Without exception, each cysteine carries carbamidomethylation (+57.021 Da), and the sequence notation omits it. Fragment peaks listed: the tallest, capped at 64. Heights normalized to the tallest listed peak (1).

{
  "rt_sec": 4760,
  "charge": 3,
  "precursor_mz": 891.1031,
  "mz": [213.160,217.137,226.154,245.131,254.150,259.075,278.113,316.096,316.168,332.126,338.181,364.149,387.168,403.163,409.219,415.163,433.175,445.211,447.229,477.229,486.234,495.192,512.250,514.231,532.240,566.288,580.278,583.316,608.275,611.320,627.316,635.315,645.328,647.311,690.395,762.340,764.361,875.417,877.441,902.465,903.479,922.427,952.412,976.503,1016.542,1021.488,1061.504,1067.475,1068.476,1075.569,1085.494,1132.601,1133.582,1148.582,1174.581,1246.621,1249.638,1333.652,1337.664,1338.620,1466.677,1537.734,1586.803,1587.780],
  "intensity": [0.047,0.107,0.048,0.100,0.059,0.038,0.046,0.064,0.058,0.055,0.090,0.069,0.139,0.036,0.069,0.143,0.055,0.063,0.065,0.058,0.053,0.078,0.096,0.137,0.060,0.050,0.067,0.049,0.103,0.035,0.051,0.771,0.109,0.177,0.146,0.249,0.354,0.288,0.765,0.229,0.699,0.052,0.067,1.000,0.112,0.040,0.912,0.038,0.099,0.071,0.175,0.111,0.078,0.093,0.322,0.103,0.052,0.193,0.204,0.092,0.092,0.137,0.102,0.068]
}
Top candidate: EM(+15.99)GVVIYNYPGVSNGVVLEPEAYR
Confidence: 90%
PTMs: oxidation on M2 | Molecular formula: C120H183N29O38S | Monoisotopic mass: 2670.3000 Da | Precursor error: -4.7 ppm | Intensity explained: 49% | Bonds covered: 15 of 23 | Taxon: Sordaria macrospora | Order not fixed by the main ion series: E1-V4, Y7-N8, P10-V12, P20-E21, Y23-R24
Fragment annotation: int. VI = 213.160 | int. PGV = 254.150 | b2-H2O = 259.075 | int. YN = 278.113 | b3-H2O = 316.096 | y2 = 338.181 | int. EAY = 364.149 | y3 = 409.219 | b4-H2O = 415.163 | b4 = 433.175 | b5-H2O = 514.231 | b5 = 532.240 | b6-H2O = 627.316 | y5 = 635.315 | b6 = 645.328 | y6 = 764.361 | y7 = 877.441 | b8 = 922.427 | y8 = 976.503 | b9-CH4SO = 1021.488 | b9-H2O = 1067.475 | b9-NH3 = 1068.476 | y9 = 1075.569 | b9 = 1085.494 | y10 = 1132.601 | y11 = 1246.621 | y12 = 1333.652 | b12 = 1338.620 | y15 = 1586.803

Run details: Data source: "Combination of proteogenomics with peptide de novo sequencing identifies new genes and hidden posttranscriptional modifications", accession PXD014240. The sample comes from Sordaria macrospora. Recorded for this sample: strain: R19027 (wild type); genotype: wild type; genome: PRJNA391581; material: mycelium; time: 7 days; medium: BMM liquid medium; method: trypsin digestion, pH 8. Cleavage enzyme: trypsin.